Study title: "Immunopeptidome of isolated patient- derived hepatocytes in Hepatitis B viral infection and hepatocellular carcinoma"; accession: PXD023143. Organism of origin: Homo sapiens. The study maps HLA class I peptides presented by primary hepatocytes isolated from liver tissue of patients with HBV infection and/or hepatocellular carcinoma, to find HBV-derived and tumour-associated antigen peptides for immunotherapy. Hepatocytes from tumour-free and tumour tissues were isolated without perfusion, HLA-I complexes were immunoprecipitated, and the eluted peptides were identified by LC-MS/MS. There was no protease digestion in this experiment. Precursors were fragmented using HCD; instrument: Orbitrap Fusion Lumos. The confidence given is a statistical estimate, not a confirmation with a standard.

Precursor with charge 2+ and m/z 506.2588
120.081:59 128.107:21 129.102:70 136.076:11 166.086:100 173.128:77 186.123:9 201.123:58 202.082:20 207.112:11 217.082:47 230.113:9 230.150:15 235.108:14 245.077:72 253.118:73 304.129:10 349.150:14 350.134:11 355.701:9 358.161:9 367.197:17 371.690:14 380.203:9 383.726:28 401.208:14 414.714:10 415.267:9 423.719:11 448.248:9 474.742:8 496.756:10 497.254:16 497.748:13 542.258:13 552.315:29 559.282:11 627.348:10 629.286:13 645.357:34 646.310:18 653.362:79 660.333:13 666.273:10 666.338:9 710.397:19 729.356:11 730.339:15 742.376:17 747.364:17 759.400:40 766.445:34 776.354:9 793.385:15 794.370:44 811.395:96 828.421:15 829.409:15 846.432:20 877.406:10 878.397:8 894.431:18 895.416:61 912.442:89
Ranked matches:
1) VTKSTQNSF	99%
PTMs: none
Matched intensity: 60%
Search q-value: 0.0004
Assignments: [(166.086, "y1+"), (253.118, "y2+"), (811.395, "y7+"), (912.442, "y8+"), (201.123, "b2+"), (645.357, "b6+"), (759.400, "b7+"), (380.203, "b7++"), (846.432, "b8+"), (423.719, "b8++"), (235.108, "y2-H2O+"), (349.150, "y3-H2O+"), (350.134, "y3-NH3+"), (666.273, "y6-NH3+"), (793.385, "y7-H2O+"), (794.370, "y7-NH3+"), (894.431, "y8-H2O+"), (895.416, "y8-NH3+"), (627.348, "b6-H2O+"), (742.376, "b7-NH3+"), (371.690, "b7-NH3++"), (828.421, "b8-H2O+"), (829.409, "b8-NH3+"), (414.714, "b8-H2O++"), (173.128, "a2+"), (497.254, "p-H2O++"), (497.748, "p-NH3++"), (202.082, "int(NS)"), (230.113, "int(TQ)"), (230.150, "int(TK)"), (120.081, "imm F")]
Likely co-fragmented peptide: DEITGKKGY [z=2] - b2+ 245.077, b3+ 358.161, y3+ 367.197, y5+ 552.315, y6+ 653.362, y7+ 766.445